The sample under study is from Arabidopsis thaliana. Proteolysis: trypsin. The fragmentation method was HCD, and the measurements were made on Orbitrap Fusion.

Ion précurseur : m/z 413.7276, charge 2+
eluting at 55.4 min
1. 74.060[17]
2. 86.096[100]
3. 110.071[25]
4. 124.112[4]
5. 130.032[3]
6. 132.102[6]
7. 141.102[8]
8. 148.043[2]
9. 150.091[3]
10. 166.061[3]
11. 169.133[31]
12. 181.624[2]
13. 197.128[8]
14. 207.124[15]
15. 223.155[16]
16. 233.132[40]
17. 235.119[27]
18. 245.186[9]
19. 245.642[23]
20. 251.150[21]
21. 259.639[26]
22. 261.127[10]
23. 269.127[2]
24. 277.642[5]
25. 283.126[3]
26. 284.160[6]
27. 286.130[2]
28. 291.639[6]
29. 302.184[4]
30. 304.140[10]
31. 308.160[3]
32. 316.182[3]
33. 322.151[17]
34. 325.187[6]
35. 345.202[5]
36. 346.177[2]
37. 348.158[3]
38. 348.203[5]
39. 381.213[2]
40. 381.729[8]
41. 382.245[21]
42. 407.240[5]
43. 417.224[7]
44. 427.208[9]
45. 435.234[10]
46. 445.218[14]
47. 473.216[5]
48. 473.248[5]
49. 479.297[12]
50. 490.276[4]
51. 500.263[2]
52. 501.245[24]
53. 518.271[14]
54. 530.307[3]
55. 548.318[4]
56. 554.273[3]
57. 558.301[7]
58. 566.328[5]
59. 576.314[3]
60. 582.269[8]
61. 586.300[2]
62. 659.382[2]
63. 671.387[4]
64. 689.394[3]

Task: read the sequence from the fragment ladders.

Precursor at m/z 413.7276 and 2+, hence neutral mass 825.441 Da.

The y-ion series, read from the C-terminus, with a start of 19.018 (water plus a proton):
y1 132.102: +113.084 = L/I
y2 245.186: +113.084 = L/I
y3 382.245: +137.059 = H
y4 479.297: +97.052 = P
y5 566.328: +87.031 = S
From the final y ion to the whole peptide (MH+): 260.12 = a gap (could be L/I + M(+15.99), or P + Y, in either order)

b ladder, starting at 1.007 for a proton, read from the N-terminus:
b2 261.127: +260.120 = a gap (could be L/I + M(+15.99), or P + Y, in either order)
b3 348.158: +87.031 = S
b5 582.269: +234.111 = a gap (could be A + Y, or F + S, or H + P, in either order)
Remainder from the last b ion to MH+ minus water: 226.17 = perhaps L/I + L/I

The steps fix [260.120]SPHLL, where a mass stands for residues that they leave open. Any L could be I.

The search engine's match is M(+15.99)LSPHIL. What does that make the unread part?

Gap 260.120 -> M(+15.99)L (260.119)
The whole peptide comes to 825.442 Da, against 825.441 measured.

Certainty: 98%
Peak assignments: imm L/I at 86.096, imm H at 110.071, y1 at 132.102, b2-CH4SO at 197.128, internal PH-CO at 207.124, internal HI-CO at 223.155, a2 at 233.132, internal PH at 235.119, y2 at 245.186, internal HI at 251.150, b2 at 261.127, b3-CH4SO at 284.160, b5^2 at 291.639, internal SPH-H2O at 304.140, internal SPH at 322.151, b3 at 348.158, internal PHI at 348.203, b4-CH4SO at 381.213, parent-CH4SO^2 at 381.729, y3 at 382.245, internal LSPH at 435.234, y4 at 479.297, b5-CH4SO at 518.271, y5-H2O at 548.318, a5 at 554.273, y5 at 566.328, b5 at 582.269